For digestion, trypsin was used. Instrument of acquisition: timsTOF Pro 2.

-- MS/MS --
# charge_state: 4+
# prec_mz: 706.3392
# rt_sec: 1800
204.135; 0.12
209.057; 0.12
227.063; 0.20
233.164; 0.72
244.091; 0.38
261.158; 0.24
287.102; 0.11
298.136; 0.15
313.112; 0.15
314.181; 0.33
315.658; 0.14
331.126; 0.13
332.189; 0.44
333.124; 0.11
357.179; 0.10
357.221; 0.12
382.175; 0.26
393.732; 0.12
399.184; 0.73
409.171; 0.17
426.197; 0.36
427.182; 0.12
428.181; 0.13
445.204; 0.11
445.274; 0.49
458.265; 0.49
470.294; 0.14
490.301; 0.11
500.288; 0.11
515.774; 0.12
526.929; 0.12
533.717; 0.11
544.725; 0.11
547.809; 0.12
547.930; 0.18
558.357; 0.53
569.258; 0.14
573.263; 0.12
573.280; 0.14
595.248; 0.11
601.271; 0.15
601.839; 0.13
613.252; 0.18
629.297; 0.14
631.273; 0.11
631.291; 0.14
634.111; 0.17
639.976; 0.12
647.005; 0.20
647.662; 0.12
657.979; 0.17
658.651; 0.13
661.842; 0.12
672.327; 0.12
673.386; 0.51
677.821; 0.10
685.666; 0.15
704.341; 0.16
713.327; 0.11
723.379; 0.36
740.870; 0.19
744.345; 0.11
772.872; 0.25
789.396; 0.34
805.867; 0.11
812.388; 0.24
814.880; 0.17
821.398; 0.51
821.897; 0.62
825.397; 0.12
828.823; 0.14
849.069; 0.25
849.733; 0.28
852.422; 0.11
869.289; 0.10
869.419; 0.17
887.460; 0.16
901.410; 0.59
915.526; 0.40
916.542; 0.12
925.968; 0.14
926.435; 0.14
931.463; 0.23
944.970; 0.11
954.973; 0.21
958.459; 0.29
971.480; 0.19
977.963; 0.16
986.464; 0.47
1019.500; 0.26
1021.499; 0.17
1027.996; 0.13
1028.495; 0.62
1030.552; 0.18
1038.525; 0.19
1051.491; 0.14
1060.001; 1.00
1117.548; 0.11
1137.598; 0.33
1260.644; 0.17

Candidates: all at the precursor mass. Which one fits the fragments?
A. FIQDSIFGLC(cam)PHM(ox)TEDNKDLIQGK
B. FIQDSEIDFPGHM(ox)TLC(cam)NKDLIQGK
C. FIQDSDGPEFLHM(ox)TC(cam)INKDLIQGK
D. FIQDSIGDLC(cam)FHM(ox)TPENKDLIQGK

Selected: A, FIQDSIFGLC(cam)PHM(ox)TEDNKDLIQGK.

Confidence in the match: high
Ion assignments: y18 2+ 1060.001, a2 233.164, y14 2+ M+1 821.897, y15 2+ 901.410, y5 558.357, y14 2+ 821.398, y6 673.386, y8 2+ 458.265, y4 445.274, y17 2+ 986.464, y3 332.189, y8 915.526, y14-CH4SO 2+ 789.396, y3-H2O 314.181, y13 2+ 772.872, y14-H2O 2+ 812.388, b2 261.158, y13-CH4SO 2+ 740.870, y9 1030.552, y14 3+ 547.930, y11 1260.644, y17 3+ 657.979, y12 2+ 704.341, y17-NH3 2+ 977.963, y15 3+ 601.271, int QDS-H2O 313.112, int KDLI 470.294, y18-NH3 2+ 1051.491, int QDS 331.126, y18-CH4SO 2+ 1027.996, b5-H2O 573.263, y9 2+ 515.774, y2 204.135